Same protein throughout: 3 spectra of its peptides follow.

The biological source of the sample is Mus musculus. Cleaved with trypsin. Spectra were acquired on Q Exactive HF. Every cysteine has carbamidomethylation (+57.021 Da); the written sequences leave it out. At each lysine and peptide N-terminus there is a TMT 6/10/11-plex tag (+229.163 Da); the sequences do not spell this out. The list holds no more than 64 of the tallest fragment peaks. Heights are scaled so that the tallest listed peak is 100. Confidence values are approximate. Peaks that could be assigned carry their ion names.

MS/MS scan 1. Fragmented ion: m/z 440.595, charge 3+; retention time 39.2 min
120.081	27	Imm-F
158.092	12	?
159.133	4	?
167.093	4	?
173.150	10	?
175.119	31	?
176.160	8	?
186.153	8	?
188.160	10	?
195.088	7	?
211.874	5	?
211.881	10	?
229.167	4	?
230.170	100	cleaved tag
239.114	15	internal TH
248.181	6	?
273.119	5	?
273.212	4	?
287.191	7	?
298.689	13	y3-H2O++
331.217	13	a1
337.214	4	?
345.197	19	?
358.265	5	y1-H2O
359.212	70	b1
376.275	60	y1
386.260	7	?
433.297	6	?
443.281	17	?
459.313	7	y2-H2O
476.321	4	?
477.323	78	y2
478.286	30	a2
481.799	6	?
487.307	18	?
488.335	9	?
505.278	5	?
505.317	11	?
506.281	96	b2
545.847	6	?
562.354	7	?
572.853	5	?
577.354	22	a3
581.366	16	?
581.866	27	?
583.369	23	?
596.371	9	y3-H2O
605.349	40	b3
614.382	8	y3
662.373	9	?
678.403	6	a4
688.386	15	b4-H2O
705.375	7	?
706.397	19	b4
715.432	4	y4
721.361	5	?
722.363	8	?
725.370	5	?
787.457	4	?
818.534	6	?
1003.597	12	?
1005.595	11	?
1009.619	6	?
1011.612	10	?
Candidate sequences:
- EFVTHTK 0.99

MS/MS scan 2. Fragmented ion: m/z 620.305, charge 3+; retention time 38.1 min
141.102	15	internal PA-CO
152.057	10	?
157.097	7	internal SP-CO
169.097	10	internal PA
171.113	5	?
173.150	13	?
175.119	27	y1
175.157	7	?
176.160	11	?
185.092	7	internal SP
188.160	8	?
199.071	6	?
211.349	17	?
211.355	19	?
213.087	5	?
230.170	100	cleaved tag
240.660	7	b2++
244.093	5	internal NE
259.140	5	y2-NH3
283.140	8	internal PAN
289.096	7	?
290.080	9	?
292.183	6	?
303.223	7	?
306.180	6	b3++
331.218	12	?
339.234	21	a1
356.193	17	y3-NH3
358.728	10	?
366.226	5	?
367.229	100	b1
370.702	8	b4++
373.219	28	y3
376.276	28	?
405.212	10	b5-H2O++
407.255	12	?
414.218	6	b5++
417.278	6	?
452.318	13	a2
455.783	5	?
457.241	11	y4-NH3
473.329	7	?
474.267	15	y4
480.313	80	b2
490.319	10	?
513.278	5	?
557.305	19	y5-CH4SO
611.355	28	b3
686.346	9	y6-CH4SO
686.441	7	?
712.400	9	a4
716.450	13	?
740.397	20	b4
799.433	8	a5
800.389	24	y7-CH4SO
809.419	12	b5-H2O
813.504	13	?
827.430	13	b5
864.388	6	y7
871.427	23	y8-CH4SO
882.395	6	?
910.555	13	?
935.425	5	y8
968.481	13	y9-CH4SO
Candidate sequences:
- HLMESPANEM[Oxidation]TPTR 0.99

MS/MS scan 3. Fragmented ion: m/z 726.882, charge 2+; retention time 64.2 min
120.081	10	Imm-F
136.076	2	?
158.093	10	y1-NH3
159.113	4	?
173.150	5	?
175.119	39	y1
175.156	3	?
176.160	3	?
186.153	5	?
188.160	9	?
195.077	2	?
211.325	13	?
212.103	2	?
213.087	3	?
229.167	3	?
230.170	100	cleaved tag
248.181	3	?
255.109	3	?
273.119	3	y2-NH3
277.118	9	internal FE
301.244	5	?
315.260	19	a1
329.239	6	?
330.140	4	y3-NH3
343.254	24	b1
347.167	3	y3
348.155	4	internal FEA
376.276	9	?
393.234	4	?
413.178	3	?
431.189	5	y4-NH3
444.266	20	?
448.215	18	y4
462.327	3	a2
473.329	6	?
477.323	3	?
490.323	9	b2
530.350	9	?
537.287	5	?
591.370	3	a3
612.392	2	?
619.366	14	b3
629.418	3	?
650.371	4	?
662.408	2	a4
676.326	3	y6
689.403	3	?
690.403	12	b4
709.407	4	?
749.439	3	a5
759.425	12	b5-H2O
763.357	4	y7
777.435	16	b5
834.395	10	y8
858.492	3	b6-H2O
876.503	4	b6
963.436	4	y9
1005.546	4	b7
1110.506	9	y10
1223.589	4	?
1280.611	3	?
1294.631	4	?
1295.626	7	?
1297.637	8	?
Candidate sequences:
- LFEASVETGDR 0.99

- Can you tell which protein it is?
  Cytosol aminopeptidase (Lap3, Q9CPY7).

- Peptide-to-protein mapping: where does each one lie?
  HLMESPANEMTPTR (201-214), LFEASVETGDR (418-428), EFVTHTK (470-476).

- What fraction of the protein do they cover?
  Of the 519 residues in the protein, the peptides cover 32, or 6%.